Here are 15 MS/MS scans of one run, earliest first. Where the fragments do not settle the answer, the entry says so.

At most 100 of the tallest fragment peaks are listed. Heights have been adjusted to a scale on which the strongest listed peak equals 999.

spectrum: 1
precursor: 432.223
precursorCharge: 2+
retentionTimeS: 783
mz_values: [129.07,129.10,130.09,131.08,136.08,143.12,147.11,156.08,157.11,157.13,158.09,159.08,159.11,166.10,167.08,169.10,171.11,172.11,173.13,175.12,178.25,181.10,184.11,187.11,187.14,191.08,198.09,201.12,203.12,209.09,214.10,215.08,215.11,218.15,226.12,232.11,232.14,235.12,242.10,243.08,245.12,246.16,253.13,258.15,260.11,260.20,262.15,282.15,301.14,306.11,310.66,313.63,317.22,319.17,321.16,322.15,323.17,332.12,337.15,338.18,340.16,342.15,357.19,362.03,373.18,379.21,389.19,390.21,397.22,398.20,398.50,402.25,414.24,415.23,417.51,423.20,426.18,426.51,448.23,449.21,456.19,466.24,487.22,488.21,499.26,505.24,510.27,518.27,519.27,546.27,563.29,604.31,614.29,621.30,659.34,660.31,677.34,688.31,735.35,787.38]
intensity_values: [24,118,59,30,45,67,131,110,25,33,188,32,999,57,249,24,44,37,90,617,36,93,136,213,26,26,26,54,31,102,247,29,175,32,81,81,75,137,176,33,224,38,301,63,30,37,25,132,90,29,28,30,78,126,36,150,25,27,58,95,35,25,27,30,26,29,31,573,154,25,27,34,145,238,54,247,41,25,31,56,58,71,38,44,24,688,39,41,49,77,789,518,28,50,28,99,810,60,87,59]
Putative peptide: SVNPQYR, 99%
Peaks accounted for: y1 175.12 | y2 338.18 | y3 466.24 | y4 563.29 | y4²⁺ 282.15 | y5 677.34 | b2 187.11 | b4 398.20 | y1-H2O 157.11 | y1-NH3 158.09 | y2-NH3 321.16 | y3-H2O 448.23 | y3-NH3 449.21 | y4-NH3 546.27 | y5-NH3 660.31 | b2-H2O 169.10 | a2 159.11 | internal NPQ 340.16 | Y immonium 136.08
Further peaks fit a co-eluting peptide: QMVDASGR (2+, m/z 432.21): y2 232.14 | b2 260.11 | y3 319.17 | y4 390.21 | y5 505.24 | y6 604.31 | y7 735.35

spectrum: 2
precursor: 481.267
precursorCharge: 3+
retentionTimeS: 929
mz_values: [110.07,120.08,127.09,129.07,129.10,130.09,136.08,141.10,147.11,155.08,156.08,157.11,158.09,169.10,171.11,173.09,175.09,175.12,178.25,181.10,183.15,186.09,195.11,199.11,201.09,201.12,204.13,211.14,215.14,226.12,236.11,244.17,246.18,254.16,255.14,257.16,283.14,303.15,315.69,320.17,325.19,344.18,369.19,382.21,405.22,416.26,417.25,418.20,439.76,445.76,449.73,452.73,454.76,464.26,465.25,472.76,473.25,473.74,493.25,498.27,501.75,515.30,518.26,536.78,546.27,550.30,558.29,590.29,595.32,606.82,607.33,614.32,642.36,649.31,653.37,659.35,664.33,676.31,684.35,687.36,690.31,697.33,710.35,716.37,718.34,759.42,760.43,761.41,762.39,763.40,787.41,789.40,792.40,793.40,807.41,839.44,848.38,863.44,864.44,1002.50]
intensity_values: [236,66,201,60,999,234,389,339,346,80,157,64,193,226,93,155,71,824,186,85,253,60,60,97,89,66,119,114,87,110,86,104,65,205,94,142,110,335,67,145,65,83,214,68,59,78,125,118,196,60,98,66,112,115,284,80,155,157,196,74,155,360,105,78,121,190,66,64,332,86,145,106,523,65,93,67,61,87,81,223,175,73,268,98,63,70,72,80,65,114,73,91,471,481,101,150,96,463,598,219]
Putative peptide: KTPLYGEHVAAGAK, 99%
Peaks accounted for: y1 147.11 | y5 417.25 | y7 653.37 | y9 839.44 | y10 1002.50 | y10²⁺ 501.75 | y11²⁺ 558.29 | y12²⁺ 606.82 | y1-H2O 129.10 | y1-NH3 130.09 | y2-NH3 201.12 | y3-H2O 257.16 | b6-H2O 642.36 | H immonium 110.07 | Y immonium 136.08
Further peaks fit a co-eluting peptide: RPDGSYIR (2+, m/z 482.26): y1 175.12 | b2 254.16 | b3 369.19 | y5 595.32 | b6 676.31 | y6 710.35

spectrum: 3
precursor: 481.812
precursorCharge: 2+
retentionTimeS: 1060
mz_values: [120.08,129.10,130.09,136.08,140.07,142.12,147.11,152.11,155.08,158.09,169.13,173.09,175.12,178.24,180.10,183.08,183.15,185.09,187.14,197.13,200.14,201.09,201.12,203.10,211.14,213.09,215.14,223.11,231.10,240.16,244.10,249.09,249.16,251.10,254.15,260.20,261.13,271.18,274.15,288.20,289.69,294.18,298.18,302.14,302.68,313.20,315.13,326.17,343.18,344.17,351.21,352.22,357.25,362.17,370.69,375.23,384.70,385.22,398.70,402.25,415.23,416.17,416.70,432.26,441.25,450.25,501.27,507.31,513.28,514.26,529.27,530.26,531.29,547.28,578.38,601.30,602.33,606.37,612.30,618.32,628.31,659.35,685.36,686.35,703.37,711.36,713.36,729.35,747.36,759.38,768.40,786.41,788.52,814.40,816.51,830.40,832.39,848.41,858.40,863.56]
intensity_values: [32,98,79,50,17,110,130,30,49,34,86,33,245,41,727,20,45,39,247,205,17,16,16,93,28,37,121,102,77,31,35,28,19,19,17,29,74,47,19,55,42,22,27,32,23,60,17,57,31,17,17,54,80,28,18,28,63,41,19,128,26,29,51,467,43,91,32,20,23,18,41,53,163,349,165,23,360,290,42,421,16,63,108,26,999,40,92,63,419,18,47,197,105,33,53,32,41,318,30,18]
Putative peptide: VGRPPVPLK, 90%
Peaks accounted for: y1 147.11 | y2 260.20 | y3 357.25 | y8 863.56 | b3 313.20 | b5 507.31 | b5²⁺ 254.15 | b6 606.37 | b7²⁺ 352.22 | b8 816.51 | y1-NH3 130.09 | a2 129.10 | a6 578.38 | a8 788.52
Further peaks fit a co-eluting peptide: LM(ox)TAENIR (2+, m/z 482.25): y1 175.12 | b2 261.13 | y2 288.20 | b3 362.17 | y3 402.25 | y4 531.29 | y5 602.33 | y6 703.37

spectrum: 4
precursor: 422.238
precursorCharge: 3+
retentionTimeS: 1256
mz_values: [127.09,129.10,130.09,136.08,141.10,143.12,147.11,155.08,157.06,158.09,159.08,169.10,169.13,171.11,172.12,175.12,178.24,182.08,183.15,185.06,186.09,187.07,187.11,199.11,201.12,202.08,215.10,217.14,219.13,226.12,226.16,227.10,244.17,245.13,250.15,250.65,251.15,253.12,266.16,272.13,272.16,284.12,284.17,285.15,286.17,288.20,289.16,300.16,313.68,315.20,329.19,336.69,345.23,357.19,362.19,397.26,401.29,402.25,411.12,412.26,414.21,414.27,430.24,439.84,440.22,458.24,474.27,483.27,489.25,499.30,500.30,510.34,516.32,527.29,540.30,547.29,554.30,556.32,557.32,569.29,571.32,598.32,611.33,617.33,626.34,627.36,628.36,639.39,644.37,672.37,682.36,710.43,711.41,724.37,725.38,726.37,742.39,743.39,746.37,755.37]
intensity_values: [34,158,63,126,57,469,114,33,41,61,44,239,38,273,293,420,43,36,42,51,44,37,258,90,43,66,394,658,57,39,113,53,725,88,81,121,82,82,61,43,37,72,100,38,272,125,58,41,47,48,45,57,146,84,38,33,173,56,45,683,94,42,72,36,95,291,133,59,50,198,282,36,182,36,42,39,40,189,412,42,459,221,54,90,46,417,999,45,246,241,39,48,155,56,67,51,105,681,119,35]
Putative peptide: REATPAELLHK, 90%
Peaks accounted for: y1 147.11 | y2 284.17 | y3 397.26 | y4 510.34 | y5 639.39 | y6 710.43 | b3 357.19 | b4 458.24 | b6 626.34 | b7 755.37 | y1-H2O 129.10 | y1-NH3 130.09 | y2-H2O 266.16 | b4-H2O 440.22 | a3 329.19 | a4 430.24
Further peaks fit a co-eluting peptide: VDAGPLNR (2+, m/z 421.23): y1 175.12 | b2 215.10 | y2 289.16 | y3 402.25 | y4 499.30 | y5 556.32 | y6 627.36 | y7 742.39

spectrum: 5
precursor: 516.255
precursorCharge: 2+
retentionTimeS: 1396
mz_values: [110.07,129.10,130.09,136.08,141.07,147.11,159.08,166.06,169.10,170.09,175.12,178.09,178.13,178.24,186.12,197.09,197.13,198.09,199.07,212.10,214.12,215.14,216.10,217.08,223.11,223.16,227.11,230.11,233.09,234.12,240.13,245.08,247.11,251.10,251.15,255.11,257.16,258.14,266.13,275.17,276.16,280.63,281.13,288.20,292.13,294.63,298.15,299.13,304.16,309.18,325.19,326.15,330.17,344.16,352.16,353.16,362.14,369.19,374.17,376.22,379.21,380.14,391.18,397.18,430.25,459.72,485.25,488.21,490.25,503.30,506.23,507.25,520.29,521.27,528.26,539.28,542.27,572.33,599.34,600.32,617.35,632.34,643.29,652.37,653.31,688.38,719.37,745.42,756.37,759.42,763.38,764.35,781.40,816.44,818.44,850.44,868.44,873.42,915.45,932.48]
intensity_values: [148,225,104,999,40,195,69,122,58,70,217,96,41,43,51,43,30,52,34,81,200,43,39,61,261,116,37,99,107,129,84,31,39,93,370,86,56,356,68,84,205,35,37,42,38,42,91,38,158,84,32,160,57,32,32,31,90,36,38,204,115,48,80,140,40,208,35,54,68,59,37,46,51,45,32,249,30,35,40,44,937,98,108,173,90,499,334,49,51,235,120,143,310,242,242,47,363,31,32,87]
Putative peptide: YSEIYTQK, 99%
Peaks accounted for: y1 147.11 | y2 275.17 | y3 376.22 | y4 539.28 | y5 652.37 | y7 868.44 | b2 251.10 | b3 380.14 | y1-H2O 129.10 | y1-NH3 130.09 | y2-H2O 257.16 | y2-NH3 258.14 | y4-H2O 521.27 | y7-H2O 850.44 | b2-H2O 233.09 | b3-H2O 362.14 | a2 223.11 | precursor-H2O²⁺ 507.25 | internal SEI 330.17 | Y immonium 136.08
Further peaks fit a co-eluting peptide: GGTGAAPTMIR (2+, m/z 516.27): y1 175.12 | b3 216.10 | y2 288.20 | b5 344.16 | y4 520.29 | y5 617.35 | y6 688.38 | y7 759.42 | y8 816.44

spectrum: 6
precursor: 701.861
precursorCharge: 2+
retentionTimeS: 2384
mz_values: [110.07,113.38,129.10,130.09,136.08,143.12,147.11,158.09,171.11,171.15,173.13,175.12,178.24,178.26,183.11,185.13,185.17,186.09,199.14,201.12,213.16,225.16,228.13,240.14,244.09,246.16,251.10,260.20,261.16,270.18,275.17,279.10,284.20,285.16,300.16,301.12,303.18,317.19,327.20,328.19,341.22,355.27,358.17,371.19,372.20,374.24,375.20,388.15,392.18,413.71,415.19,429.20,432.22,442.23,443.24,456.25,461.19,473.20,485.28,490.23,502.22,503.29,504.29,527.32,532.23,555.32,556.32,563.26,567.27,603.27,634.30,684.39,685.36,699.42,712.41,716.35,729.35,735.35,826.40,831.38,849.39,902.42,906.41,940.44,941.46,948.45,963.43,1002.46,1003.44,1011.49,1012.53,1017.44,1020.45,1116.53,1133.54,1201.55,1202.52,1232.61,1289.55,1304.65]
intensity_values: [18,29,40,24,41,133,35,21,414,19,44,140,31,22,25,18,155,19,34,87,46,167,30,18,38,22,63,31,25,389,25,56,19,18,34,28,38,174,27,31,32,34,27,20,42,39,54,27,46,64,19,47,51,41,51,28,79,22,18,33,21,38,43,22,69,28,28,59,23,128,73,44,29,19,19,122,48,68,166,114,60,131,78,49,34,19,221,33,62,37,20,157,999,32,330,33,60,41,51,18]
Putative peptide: VAVIGGGNTAMDAAR, 99%
Peaks accounted for: y1 175.12 | y2 246.16 | y3 317.19 | y4 432.22 | y5 563.26 | y6 634.30 | y7 735.35 | y8 849.39 | y9 906.41 | y10 963.43 | y11 1020.45 | y12 1133.54 | y12²⁺ 567.27 | y13 1232.61 | b2 171.11 | b3 270.18 | y1-NH3 158.09 | y4-NH3 415.19 | y8-H2O 831.38 | y11-NH3²⁺ 502.22 | a2 143.12 | internal VI-CO 185.17 | internal VI 213.16 | internal IGG 228.13 | internal IGGG 285.16 | internal VIGG 327.20 | internal AVIG 341.22
Further peaks fit a co-eluting peptide: DYLANPPAGEAER (2+, m/z 701.83): b2 279.10 | y3 375.20 | y7 729.35 | y8 826.40 | y10 1011.49

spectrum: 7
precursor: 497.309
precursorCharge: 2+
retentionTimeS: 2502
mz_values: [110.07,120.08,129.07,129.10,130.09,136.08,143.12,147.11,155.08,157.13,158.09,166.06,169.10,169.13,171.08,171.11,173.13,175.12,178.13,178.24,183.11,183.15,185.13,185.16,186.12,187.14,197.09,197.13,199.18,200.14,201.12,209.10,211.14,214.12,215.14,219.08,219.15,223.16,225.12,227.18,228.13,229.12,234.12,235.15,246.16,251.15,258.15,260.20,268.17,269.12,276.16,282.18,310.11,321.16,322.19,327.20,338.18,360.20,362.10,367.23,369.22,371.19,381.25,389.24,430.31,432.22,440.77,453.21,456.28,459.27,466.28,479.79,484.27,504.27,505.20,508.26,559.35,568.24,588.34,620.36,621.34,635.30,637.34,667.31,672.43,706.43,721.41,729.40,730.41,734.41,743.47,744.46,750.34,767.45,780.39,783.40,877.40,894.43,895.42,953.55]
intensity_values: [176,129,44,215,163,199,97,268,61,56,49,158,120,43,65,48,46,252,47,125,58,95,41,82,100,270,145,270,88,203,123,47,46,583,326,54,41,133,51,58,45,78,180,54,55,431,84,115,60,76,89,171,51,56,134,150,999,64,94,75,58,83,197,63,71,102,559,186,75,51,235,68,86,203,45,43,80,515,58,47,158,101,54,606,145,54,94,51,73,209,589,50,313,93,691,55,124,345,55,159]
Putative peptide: LHAIEGLLK, 99%
Peaks accounted for: y1 147.11 | y2 260.20 | y4 430.31 | y5 559.35 | y6 672.43 | y7 743.47 | y8²⁺ 440.77 | b2 251.15 | b3 322.19 | b6 621.34 | b7 734.41 | y1-H2O 129.10 | y1-NH3 130.09 | a2 223.16 | a7 706.43 | internal AIEG 371.19 | H immonium 110.07
Further peaks fit a co-eluting peptide: VNLVDDYR (2+, m/z 497.25): y1 175.12 | b2 214.12 | b3 327.20 | y2 338.18 | y3 453.21 | y4 568.24 | y5 667.31 | y6 780.39 | y7 894.43

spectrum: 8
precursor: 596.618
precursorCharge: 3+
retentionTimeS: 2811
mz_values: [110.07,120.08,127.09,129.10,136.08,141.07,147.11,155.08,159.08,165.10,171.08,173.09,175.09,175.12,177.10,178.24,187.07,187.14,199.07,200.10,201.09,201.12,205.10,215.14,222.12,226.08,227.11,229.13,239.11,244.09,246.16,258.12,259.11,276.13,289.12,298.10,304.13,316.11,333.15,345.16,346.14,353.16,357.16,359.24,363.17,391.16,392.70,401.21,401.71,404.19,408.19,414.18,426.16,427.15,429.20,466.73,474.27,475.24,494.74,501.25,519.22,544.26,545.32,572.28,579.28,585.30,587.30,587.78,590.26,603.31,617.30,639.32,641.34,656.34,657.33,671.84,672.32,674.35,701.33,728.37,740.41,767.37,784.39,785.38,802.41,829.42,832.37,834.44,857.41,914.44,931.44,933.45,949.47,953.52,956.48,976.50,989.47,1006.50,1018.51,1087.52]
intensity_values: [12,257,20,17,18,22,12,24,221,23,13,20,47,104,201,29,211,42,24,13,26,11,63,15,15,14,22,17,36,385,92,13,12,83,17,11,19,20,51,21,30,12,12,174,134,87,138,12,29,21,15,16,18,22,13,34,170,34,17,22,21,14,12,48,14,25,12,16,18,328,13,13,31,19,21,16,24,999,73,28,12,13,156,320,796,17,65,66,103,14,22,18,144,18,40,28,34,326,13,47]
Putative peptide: RPNTTSAEVMEAYYR, 90%
Peaks accounted for: y1 175.12 | y3 501.25 | y4 572.28 | y5 701.33 | y6 832.37 | y7 931.44 | b6 657.33 | b7 728.37 | b8 857.41 | b8²⁺ 429.20 | b9 956.48 | b10 1087.52 | b10²⁺ 544.26 | b6-H2O 639.32 | a8 829.42 | Y immonium 136.08
Further peaks fit a co-eluting peptide: DAGFQAEDIAR (2+, m/z 596.78): b2 187.07 | b3 244.09 | y2 246.16 | y3 359.24 | b4 391.16 | y4 474.27 | b5 519.22 | b6 590.26 | y5 603.31 | y6 674.35 | y7 802.41 | y8 949.47 | y9 1006.50

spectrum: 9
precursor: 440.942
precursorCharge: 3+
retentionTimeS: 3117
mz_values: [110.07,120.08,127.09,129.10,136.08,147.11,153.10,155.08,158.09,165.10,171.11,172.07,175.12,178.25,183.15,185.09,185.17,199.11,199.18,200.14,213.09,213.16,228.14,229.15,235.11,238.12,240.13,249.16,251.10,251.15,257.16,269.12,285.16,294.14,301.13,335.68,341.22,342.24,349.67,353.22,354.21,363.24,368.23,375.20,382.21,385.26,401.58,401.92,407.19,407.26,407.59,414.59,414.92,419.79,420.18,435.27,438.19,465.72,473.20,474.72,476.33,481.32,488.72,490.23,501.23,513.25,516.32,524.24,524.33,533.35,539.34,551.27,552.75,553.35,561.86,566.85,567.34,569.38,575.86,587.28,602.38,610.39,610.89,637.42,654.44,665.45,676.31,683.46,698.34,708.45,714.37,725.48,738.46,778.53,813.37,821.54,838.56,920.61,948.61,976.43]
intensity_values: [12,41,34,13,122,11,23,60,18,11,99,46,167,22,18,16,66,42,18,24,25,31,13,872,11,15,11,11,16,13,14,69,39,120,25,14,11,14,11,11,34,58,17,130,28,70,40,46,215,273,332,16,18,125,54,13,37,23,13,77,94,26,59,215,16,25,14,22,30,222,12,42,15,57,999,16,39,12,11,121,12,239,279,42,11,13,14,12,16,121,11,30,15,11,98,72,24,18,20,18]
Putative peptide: TPGNIIALRPLR, 99%
Peaks accounted for: y1 175.12 | y3 385.26 | y5 654.44 | y6 725.48 | y6²⁺ 363.24 | y7 838.56 | y7²⁺ 419.79 | y8²⁺ 476.33 | y9²⁺ 533.35 | y10²⁺ 561.86 | y11²⁺ 610.39 | y11³⁺ 407.26 | b2 199.11 | y1-NH3 158.09 | y3-NH3 368.23 | y4-NH3 524.33 | y5-NH3 637.42 | y6-NH3 708.45 | y7-NH3 821.54 | y10-NH3²⁺ 553.35 | b3-H2O 238.12 | a2 171.11 | a3 228.14 | internal PGN 269.12 | internal GNI 285.16 | internal NII 341.22 | internal PGNI 382.21 | y11³⁺ iso1 407.59 | y11²⁺ iso1 610.89

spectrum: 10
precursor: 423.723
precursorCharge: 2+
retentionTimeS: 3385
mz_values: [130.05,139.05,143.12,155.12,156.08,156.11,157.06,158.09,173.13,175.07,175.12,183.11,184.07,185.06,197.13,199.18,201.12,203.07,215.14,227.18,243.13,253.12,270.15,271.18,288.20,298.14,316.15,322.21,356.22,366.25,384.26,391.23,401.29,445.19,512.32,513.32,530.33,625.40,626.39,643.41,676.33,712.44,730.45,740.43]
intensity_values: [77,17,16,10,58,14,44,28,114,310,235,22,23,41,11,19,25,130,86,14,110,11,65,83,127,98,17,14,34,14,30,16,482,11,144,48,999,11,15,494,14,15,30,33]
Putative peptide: AVDDWLK, 60%
Peaks accounted for: y5 676.33 | a2 143.12
Further peaks fit a co-eluting peptide: DSLELLR (2+, m/z 423.24): y1 175.12 | b2 203.07 | y2 288.20 | b3 316.15 | y3 401.29 | b4 445.19 | y4 530.33 | y5 643.41 | y6 730.45

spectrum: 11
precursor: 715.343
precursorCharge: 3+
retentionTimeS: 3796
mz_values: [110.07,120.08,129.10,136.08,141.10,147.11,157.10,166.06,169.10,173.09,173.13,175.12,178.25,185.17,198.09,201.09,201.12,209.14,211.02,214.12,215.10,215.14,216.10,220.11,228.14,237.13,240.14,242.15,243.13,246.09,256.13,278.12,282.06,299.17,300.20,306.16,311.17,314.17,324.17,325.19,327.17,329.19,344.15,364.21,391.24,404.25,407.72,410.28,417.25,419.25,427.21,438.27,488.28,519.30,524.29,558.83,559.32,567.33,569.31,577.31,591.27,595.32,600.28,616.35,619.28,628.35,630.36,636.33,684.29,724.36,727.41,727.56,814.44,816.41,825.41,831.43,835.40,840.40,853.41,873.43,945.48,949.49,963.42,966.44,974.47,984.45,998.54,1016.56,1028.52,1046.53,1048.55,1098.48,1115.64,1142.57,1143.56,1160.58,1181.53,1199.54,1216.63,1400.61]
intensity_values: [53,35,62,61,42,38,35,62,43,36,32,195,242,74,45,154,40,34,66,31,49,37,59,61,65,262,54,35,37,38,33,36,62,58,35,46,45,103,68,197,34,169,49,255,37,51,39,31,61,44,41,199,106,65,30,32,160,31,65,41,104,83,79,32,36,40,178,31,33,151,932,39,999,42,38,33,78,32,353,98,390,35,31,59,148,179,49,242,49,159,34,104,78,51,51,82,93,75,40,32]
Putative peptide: VHSISAEEMNTMSPAAALER, 99%
Peaks accounted for: y1 175.12 | y3 417.25 | y4 488.28 | y5 559.32 | y6 630.36 | y7 727.41 | y7²⁺ 364.21 | y8 814.44 | y8²⁺ 407.72 | y9 945.48 | y10 1046.53 | y11 1160.58 | b2 237.13 | b3 324.17 | b5 524.29 | b6 595.32 | b7 724.36 | b8 853.41 | b8²⁺ 427.21 | b9 984.45 | b10 1098.48 | b11 1199.54 | b11²⁺ 600.28 | y10-H2O 1028.52 | y11-H2O 1142.57 | y11-NH3 1143.56 | b3-H2O 306.16 | b4-H2O 419.25 | b6-H2O 577.31 | b8-H2O 835.40 | b9-H2O 966.44 | b11-H2O 1181.53 | b11-H2O²⁺ 591.27 | a2 209.14 | a6 567.33 | a8 825.41 | internal PA-CO 141.10 | internal PA 169.10 | internal AE-CO 173.09 | internal SI-CO 173.13 | internal NT-H2O 198.09 | internal AE 201.09 | internal SI 201.12 | internal AAA 214.12 | internal LE-CO 215.14 | internal NT 216.10 | internal PAA 240.14 | internal LE 243.13 | internal MN 246.09 | internal PAAA 311.17 | internal ALE 314.17 | internal SPAA 327.17 | H immonium 110.07
Further peaks fit a co-eluting peptide: VDELTGGMALDPGR (2+, m/z 715.85): b2 215.10 | y3 329.19 | b3 344.15 | y6 628.35 | y9 873.43 | y10 974.47

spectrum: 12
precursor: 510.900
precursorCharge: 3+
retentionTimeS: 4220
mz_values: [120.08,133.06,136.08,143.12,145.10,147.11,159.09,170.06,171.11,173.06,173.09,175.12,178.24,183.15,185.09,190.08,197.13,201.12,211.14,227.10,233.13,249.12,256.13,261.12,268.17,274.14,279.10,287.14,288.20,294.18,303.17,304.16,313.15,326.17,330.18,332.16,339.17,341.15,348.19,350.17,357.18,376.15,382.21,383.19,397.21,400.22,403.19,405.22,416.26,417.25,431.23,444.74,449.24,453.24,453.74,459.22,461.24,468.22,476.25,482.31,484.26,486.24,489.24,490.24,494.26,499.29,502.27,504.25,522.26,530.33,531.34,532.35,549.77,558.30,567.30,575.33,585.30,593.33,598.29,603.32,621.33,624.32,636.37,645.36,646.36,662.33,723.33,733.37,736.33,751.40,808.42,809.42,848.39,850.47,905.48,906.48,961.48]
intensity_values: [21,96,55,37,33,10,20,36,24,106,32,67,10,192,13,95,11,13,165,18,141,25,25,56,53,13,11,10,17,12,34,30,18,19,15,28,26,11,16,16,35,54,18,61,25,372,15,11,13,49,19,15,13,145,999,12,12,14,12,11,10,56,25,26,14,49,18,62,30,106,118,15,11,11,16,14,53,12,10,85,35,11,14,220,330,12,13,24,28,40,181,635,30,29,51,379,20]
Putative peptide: WMDHLDAMDQLR, 90%
Peaks accounted for: y1 175.12 | y2 288.20 | y3 416.26 | y5 662.33 | y6 733.37 | y7 848.39 | y8 961.48 | y9²⁺ 549.77 | W immonium 159.09
Further peaks fit a co-eluting peptide: LPYDLLER (2+, m/z 509.78): b2 211.14 | y2 304.16 | y3 417.25 | b4 489.24 | y4 530.33 | y5 645.36 | y6 808.42 | y7 905.48

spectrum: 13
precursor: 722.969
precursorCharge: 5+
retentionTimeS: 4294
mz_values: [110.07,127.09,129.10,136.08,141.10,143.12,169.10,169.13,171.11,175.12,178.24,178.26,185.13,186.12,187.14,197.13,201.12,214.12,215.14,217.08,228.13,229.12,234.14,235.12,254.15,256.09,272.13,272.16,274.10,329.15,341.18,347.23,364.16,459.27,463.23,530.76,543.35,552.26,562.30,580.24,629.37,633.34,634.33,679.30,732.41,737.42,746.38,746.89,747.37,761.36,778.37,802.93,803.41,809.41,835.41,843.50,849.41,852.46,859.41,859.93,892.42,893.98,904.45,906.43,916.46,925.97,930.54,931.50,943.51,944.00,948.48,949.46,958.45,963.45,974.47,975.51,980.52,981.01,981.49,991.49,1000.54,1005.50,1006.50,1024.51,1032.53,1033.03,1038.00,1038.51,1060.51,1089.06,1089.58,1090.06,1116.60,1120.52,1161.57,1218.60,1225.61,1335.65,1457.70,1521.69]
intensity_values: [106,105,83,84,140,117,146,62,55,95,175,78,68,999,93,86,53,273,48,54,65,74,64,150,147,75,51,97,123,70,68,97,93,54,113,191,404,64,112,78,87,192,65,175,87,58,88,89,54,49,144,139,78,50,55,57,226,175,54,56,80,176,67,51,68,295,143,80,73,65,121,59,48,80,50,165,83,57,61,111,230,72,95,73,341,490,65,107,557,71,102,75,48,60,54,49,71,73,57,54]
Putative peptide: NVTDPHEVVAVGDTINVM(ox)VLRPENEEGHPVLSK, 98%
Peaks accounted for: y2 234.14 | y3 347.23 | y5 543.35 | y7 737.42 | y12 1335.65 | y13²⁺ 746.38 | y14²⁺ 802.93 | y15²⁺ 852.46 | y16²⁺ 925.97 | y17²⁺ 975.51 | y18²⁺ 1032.53 | y19²⁺ 1089.06 | y22²⁺ 1225.61 | b2 214.12 | b8 892.42 | b9 991.49 | b12 1218.60 | y1-H2O 129.10 | y4-NH3²⁺ 215.14 | y16-CH4SO²⁺ 893.98 | y17-CH4SO²⁺ 943.51 | y18-CH4SO²⁺ 1000.54 | b9-NH3 974.47 | b27-NH3²⁺ 1457.70 | a2 186.12 | internal AVG 228.13 | internal GDT-H2O 256.09 | internal VGD 272.13 | internal GDT 274.10 | internal PHE 364.16 | internal PHEV 463.23 | internal PHEVV 562.30 | internal PHEVVA 633.34 | H immonium 110.07 | y13²⁺ iso1 746.89 | y18²⁺ iso1 1033.03
Further peaks fit a co-eluting peptide: IASLPGATADMLER (2+, m/z 722.88): y1 175.12 | b2 185.13 | b3 272.16 | y8 906.43 | y9 963.45 | y10 1060.51

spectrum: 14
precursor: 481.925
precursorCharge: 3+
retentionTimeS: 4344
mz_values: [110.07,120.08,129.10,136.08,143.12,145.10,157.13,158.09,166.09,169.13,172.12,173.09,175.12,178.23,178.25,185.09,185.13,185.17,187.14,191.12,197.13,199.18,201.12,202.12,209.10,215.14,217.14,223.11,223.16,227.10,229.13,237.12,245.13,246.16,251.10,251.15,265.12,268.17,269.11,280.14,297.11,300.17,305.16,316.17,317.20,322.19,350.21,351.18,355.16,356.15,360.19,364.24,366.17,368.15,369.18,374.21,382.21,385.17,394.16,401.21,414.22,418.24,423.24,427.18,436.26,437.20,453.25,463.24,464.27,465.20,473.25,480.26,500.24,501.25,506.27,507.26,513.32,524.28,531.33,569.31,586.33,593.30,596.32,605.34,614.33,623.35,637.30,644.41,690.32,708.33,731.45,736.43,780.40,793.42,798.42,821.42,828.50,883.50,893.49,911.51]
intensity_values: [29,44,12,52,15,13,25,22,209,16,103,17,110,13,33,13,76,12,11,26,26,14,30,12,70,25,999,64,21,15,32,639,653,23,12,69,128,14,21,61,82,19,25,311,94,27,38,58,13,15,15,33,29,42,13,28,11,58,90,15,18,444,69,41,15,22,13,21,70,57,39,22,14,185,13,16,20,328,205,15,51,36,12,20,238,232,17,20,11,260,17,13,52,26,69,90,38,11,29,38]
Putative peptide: AHAALEDIVTTFR, 99%
Peaks accounted for: y1 175.12 | y2 322.19 | y3 423.24 | y4 524.28 | y5 623.35 | y6 736.43 | b2 209.10 | b3 280.14 | b4 351.18 | b5 464.27 | b6 593.30 | b7 708.33 | b8 821.42 | y1-NH3 158.09 | y2-NH3 305.16 | y4-H2O 506.27 | y4-NH3 507.26 | y5-H2O 605.34 | b7-H2O 690.32 | a5 436.26 | a8 793.42 | H immonium 110.07 | F immonium 120.08
Further peaks fit a co-eluting peptide: SYLHIPSIITAAR (3+, m/z 481.28): b2 251.10 | y4 418.24 | b4 501.25 | y5 531.33 | b5 614.33 | y6 644.41 | b7 798.42 | y8 828.50

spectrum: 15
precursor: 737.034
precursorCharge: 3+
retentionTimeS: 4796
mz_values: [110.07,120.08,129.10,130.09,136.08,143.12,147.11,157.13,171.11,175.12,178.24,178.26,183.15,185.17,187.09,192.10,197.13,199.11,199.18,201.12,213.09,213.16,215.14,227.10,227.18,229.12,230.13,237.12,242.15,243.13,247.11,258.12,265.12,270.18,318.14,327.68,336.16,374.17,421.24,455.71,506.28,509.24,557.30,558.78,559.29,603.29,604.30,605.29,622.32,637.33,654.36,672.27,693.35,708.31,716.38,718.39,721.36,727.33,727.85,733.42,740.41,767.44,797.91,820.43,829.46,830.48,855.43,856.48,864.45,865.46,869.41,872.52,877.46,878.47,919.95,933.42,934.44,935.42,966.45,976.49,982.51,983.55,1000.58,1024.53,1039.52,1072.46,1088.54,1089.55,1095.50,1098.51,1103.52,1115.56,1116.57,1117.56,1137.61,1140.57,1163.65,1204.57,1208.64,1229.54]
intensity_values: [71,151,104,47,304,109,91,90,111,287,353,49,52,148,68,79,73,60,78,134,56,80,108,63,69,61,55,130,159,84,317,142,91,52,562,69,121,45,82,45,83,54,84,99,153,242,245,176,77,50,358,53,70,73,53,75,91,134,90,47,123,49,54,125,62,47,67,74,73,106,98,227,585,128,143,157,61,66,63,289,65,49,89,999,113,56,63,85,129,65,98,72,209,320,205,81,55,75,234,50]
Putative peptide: AWLEDDGREEQLLPPAVDR, 99%
Peaks accounted for: y1 175.12 | y5 557.30 | y6 654.36 | y6²⁺ 327.68 | y7 767.44 | y10 1137.61 | y13²⁺ 740.41 | y14²⁺ 797.91 | y15²⁺ 855.43 | y16²⁺ 919.95 | y17²⁺ 976.49 | b2 258.12 | b9 1072.46 | y6-NH3 637.33 | a2 230.13
Further peaks fit a co-eluting peptide: YTAIFGSNIMVTR (2+, m/z 736.88): b2 265.12 | b3 336.16 | y4 506.28 | y8 877.46 | y9 1024.53 | y11 1208.64

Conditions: The sample derives from Moorella thermoacetica ATCC 39073. Recorded for this sample: strain: ATCC 39073. Proteins were digested with trypsin. Spectra were acquired by HCD fragmentation; the instrument was Orbitrap Fusion Lumos.